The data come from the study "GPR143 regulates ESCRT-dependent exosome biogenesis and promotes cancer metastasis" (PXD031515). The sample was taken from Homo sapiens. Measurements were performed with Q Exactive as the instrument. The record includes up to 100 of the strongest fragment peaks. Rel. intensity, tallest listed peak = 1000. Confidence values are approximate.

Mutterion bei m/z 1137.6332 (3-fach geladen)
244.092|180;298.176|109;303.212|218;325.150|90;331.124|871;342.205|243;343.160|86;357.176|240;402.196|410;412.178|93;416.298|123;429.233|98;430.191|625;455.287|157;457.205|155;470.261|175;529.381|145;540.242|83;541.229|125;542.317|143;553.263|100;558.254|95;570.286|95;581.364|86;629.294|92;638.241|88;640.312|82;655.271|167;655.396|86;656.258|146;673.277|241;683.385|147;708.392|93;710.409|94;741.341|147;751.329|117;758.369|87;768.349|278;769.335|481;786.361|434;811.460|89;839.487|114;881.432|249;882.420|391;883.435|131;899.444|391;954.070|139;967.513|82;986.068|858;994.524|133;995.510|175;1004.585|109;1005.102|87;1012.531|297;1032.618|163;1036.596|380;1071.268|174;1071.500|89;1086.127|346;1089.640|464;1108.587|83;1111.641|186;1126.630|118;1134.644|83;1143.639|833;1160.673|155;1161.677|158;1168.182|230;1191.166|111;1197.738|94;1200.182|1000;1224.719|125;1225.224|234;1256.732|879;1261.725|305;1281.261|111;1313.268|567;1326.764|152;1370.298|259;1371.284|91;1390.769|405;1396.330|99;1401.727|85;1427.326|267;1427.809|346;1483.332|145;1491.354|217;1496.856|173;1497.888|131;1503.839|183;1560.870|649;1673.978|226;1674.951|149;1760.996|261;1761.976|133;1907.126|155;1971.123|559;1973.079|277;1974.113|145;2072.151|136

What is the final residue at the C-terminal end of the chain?
Arginine (R)

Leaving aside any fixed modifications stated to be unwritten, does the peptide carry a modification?
Modified: yes (oxidation on M26).

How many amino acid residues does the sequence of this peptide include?
Number of residues: 32.

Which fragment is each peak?
303.21 [y2 +KR]; 416.30 [y3 +I]; 529.38 [y4 +L]; 1032.62 [y9]; 1089.64 [y10 +G]; 1160.67 [y11 +A]; 1261.73 [y12 +T]; 1390.77 [y13 +E]; 1503.84 [y14 +I]; 1560.87 [y15 +G]; 1673.98 [y16 +L]; 1761.00 [y17 +S]; 1971.12 [y19 +PL]; 986.07 [y19^2]; 2072.15 [y20 +T]; 1036.60 [y20^2]; 1086.13 [y21^2 +V]; 1143.64 [y22^2 +D]; 1200.18 [y23^2 +L]; 1256.73 [y24^2 +L]; 1313.27 [y25^2 +L]; 1427.33 [y27^2 +DL]; 1491.35 [y28^2 +Q]; 331.12 [b3 +SEN]; 430.19 [b4 +V]; 558.25 [b5 +Q]; 673.28 [b6 +D]; 786.36 [b7 +L]; 899.44 [b8 +L]; 1012.53 [b9 +L]; 1197.74 [y12-CH4SO]; 1326.76 [y13-CH4SO]; 1907.13 [y19-CH4SO]; 954.07 [y19-CH4SO^2]; 1004.59 [y20-CH4SO^2]; 1111.64 [y22-CH4SO^2]; 1134.64 [y22-H2O^2]; 1168.18 [y23-CH4SO^2]; 1191.17 [y23-H2O^2]; 1224.72 [y24-CH4SO^2]; 1281.26 [y25-CH4SO^2]; 412.18 [b4-H2O]; 540.24 [b5-H2O]; 541.23 [b5-NH3]; 655.27 [b6-H2O]; 656.26 [b6-NH3]; 768.35 [b7-H2O]; 769.34 [b7-NH3]; 881.43 [b8-H2O]; 882.42 [b8-NH3]; 994.52 [b9-H2O]; 995.51 [b9-NH3]; 1108.59 [b10-NH3]; 402.20 [a4]; 758.37 [a7]; 244.09 [internal EN]; 298.18 [internal VTP]; 325.15 [internal ENV-H2O]; 342.21 [internal DLL]; 343.16 [internal ENV]; 357.18 [internal QDL]; 429.23 [internal LDVT]; 455.29 [internal DLLL]; 457.21 [internal NVQD]; 470.26 [internal QDLL]; 581.36 [internal PLSLGI]; 883.44 [b8-NH3 iso1]; 1005.10 [y20-CH4SO^2 iso1]; 1161.68 [y11 iso1]; 1225.22 [y24-CH4SO^2 iso1]; 1427.81 [y27^2 iso1]; 1761.98 [y17 iso1]

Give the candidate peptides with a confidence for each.
SENVQDLLLLDVTPLSLGIETAGGVM[Oxidation]TVLIKR, firm

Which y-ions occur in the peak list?
y2, y3, y4, y9, y10, y11, y12, y13, y14, y15, y16, y17, y19, y20, y21, y22, y23, y24, y25, y27 and y28.

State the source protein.
Heat shock cognate 71 kDa protein (HSPA8, P11142), residues 385 to 416.

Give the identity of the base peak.
The ion y23^2 gives the peak at m/z 1200.182; it corresponds to the last 23 residues (LDVTPLSLGIETAGGVMTVLIKR), charge 2+.

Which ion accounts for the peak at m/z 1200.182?
That peak, m/z 1200.182, is y23^2: the last 23 residues (LDVTPLSLGIETAGGVMTVLIKR), charge 2+.